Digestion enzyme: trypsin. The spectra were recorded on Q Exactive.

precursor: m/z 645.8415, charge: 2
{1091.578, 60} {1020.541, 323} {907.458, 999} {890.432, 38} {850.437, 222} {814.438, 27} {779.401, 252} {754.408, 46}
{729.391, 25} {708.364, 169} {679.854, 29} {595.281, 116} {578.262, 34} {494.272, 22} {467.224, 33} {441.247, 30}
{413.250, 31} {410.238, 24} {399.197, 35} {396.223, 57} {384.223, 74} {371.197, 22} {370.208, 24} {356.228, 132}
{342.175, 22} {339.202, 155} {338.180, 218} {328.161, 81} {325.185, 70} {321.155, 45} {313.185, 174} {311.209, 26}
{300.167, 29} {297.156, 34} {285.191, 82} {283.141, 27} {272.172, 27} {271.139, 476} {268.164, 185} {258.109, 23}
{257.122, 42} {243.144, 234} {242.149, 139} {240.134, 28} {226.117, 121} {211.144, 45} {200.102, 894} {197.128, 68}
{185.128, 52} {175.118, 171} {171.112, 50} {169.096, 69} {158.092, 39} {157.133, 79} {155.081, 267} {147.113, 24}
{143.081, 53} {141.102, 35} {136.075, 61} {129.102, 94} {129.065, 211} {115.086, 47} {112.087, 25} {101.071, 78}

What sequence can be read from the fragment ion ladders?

Precursor m/z 645.8415, charge 2+, neutral mass 1289.668 Da.

y ladder as read from the C-terminus, with water plus a proton (19.018) as the base:
y1 175.118: +156.100 = R
y2 338.180: +163.062 = Y
y3 467.224: +129.044 = E
y4 595.281: +128.057 = Q
y5 708.364: +113.083 = L/I
y6 779.401: +71.037 = A
y7 850.437: +71.036 = A
y8 907.458: +57.021 = G
y9 1020.541: +113.083 = L/I
y10 1091.578: +71.037 = A
Gap from the last y ion to MH+: 199.10 = possibly A + Q (order not shown)

The b series goes from the N-terminus, and its starting value is a proton (1.007):
b(n) 129.065: +128.058 = possibly Q, or A + G (order not shown)
b(n) 200.102: +71.037 = A
b(n) 271.139: +71.037 = A
b(n) 384.223: +113.084 = L/I
b(n) 441.247: +57.024 = G

The steps fix [128.058]AALGAALQEYR, where a mass stands for residues that they leave open. L is written for L/I.

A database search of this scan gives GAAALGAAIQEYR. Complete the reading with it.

GA weighs 128.059, for the gap of 128.058.
Calculated mass 1289.673 Da; observed 1289.668 Da.

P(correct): 99%
Ions assigned: 907.458 is y8, 200.102 is b3, 271.139 is b4, 1020.541 is y9, 779.401 is y6, 243.144 is a4, 850.437 is y7, 338.180 is y2, 129.065 is b2, 313.185 is int. AIQ, 175.118 is y1, 708.364 is y5, 242.149 is int. IQ, 356.228 is a5, 595.281 is y4, 157.133 is int. AL-CO, 101.071 is a2, 384.223 is b5, 136.075 is imm(Y), 1091.578 is y10, 143.081 is int. AA, 185.128 is int. AL, 171.112 is int. LG, 115.086 is int. AA-CO, 321.155 is y2-NH3, 158.092 is y1-NH3, 890.432 is y8-NH3, 467.224 is y3, 413.250 is a6, 441.247 is b6, 112.087 is imm(R-NH3), 258.109 is int. QE, 494.272 is b7-H2O